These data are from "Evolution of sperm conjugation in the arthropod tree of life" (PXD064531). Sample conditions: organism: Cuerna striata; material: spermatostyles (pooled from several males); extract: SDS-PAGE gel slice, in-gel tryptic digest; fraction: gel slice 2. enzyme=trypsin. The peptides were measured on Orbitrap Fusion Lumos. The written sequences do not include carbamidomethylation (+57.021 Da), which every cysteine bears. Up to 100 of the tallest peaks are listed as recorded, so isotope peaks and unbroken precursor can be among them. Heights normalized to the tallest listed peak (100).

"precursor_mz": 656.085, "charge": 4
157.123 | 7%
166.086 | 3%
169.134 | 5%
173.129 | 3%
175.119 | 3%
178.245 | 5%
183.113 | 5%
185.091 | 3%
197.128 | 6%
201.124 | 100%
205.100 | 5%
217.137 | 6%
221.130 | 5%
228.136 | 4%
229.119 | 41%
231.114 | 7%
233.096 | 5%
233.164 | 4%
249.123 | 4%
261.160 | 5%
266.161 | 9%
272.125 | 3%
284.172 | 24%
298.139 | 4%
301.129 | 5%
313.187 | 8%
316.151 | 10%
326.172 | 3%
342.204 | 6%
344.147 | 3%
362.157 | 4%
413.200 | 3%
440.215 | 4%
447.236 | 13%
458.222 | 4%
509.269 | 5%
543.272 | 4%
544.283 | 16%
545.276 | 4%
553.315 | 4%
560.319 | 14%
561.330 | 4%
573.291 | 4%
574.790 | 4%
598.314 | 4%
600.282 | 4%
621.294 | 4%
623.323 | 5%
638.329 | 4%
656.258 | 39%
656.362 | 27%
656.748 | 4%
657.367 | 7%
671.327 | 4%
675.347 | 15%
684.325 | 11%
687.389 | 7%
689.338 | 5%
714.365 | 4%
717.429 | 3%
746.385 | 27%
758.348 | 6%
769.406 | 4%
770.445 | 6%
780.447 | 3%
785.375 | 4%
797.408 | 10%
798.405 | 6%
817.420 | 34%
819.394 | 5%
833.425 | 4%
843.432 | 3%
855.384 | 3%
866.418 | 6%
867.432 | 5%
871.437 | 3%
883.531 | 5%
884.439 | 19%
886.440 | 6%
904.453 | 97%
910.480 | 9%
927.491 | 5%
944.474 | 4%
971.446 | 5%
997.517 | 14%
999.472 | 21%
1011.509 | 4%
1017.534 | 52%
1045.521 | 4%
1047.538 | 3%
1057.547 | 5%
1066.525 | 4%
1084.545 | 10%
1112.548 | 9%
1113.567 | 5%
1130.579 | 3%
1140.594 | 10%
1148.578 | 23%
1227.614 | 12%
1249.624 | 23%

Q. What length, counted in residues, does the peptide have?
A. 23 residues.

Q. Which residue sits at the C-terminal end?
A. Residue: lysine (K).

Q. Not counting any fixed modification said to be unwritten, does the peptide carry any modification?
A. None.

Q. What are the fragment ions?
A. 284.172 y_2 +HK; 447.236 y_3 +Y; 560.319 y_4 +L; 675.347 y_5 +D; 746.385 y_6 +A; 817.420 y_7 +A; 904.453 y_8 +S; 1017.534 y_9 +L; 509.269 y_9++; 1148.578 y_10 +M; 574.790 y_10++; 1249.624 y_11 +T; 229.119 b_2 +DL; 316.151 b_3 +S; 413.200 b_4 +P; 769.406 b_7 +VEK; 884.439 b_8 +D; 999.472 b_9 +D; 1112.548 b_10 +I; 266.161 y_2-H2O; 886.440 y_8-H2O; 298.139 b_3-H2O; 866.418 b_8-H2O; 201.124 a_2; 169.134 int. PV-CO; 185.091 int. SP; 197.128 int. PV; 205.100 int. TM-CO; 221.130 int. FT-CO; 231.114 int. FT-H2O; 233.096 int. TM; 233.164 int. LF-CO; 249.123 int. FT; 261.160 int. LF; 301.129 int. YH; 326.172 int. PVE; 342.204 int. DIL; 344.147 int. DDI; 684.325 int. PVEKDD

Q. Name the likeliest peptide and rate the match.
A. DLSPVEKDDILFTMLSAADLYHK
Estimated probability: 0.99
Lower-ranked matches: nothing close

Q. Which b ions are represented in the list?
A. b2, b3, b4, b7, b8, b9 and b10.

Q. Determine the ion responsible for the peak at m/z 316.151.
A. The peak at m/z 316.151 comes from b_3, that is, the first 3 residues (DLS), charge 1+.

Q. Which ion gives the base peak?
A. m/z 201.124 is due to a_2, that is, the first 2 residues (DL), charge 1+, minus CO.

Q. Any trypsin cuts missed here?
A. 1, C-terminal to K7.